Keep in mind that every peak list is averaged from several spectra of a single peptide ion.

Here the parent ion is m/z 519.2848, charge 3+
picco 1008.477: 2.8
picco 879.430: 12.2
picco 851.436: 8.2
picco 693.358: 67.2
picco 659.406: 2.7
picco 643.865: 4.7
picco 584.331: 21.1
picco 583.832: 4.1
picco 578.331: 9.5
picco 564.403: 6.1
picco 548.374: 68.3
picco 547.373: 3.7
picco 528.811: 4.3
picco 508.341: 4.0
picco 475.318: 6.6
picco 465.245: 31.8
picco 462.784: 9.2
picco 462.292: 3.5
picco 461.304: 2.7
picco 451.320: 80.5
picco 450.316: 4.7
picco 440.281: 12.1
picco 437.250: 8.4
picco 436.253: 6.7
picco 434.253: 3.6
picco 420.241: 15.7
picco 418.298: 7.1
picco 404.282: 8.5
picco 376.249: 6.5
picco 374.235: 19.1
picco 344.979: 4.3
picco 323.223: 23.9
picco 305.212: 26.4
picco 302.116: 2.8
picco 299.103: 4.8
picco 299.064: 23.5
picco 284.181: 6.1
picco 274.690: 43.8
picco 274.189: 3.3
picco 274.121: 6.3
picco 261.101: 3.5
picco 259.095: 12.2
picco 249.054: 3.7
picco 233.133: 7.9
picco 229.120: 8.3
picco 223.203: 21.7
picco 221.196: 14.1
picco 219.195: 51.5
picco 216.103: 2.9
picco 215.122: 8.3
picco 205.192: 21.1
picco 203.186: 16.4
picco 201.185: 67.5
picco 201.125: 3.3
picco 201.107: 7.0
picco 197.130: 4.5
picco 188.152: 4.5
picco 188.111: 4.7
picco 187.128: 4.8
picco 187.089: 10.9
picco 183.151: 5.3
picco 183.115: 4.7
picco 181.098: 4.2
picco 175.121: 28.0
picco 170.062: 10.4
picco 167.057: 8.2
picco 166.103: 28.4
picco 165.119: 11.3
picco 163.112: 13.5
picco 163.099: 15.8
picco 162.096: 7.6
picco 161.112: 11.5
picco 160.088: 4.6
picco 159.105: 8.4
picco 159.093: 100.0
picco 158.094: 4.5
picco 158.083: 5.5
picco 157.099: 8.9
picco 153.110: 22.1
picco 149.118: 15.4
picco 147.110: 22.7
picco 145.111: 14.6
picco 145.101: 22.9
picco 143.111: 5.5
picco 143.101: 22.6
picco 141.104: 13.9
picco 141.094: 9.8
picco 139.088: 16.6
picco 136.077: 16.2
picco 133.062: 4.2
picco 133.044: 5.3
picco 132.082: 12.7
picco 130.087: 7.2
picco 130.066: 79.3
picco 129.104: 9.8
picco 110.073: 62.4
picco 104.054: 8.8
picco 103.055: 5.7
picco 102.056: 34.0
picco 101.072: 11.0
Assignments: {"y1 +K(+304.21)": 451.32, "y2 +P": 548.37, "y2^2": 274.69, "b1 +(+304.21)-C(+57.02)": 465.25, "b2 +L": 578.33, "b3 +D": 693.36, "b4 +W": 879.43, "b5 +E": 1008.48, "y3-H2O": 659.41, "a1": 437.25, "a4": 851.44, "immonium E": 102.06, "immonium C(cam)": 133.04, "immonium W": 159.09, "tag ion": 305.21}
Candidate: (+304.21)-C(+57.02)LDWEPK(+304.21) (prob. 99%)
PTMs: an iTRAQ 8-plex tag on the N-terminus, carbamidomethylation on C1 and an iTRAQ 8-plex tag on K7; Elemental formula: C56[13C]14H110N16[15N]2O19S; Cleavages seen: 6 of 6; Source protein: Bifunctional polymyxin resistance protein ArnA (arnA, P77398); Organism: Escherichia coli; Residues the ladder does not order: none

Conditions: Species sampled: Escherichia coli. Ion dissociation was performed by HCD.